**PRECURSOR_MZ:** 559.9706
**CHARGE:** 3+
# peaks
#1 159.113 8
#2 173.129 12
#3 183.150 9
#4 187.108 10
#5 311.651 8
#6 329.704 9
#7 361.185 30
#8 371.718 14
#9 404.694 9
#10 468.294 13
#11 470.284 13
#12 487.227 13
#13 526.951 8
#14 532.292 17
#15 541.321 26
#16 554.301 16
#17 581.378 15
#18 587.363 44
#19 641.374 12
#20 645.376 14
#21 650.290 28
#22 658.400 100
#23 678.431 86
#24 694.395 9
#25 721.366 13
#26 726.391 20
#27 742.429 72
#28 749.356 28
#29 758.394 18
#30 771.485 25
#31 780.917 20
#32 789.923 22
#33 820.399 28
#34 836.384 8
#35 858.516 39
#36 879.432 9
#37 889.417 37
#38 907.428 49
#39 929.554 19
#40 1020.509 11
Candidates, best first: {"TNDRYVASLAARNKV": 0.99}
PTMs: none
Theoretical neutral mass: 1676.8958 Da
Precursor mass error: -3.5 ppm
Intensity explained: 55%
Backbone bonds with an ion: 8 of 14
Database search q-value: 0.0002
Species: Mus musculus
Stretches of unproven order: T1-R4, A11-K14
Peak labels:
mz,ion
587.363,y5
658.400,y6 +A
329.704,y6++
771.485,y7 +L
858.516,y8 +S
929.554,y9 +A
487.227,b4
650.290,b5 +Y
749.356,b6 +V
820.399,b7 +A
907.428,b8 +S
1020.509,b9 +L
780.917,b14++
641.374,y6-NH3
889.417,b8-H2O
721.366,a6
879.432,a8
554.301,precursor-NH3+++
470.284,internal ARNK

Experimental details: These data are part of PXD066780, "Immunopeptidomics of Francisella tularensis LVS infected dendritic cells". Note that the peptides were measured with no protease digestion. Instrument: Q Exactive.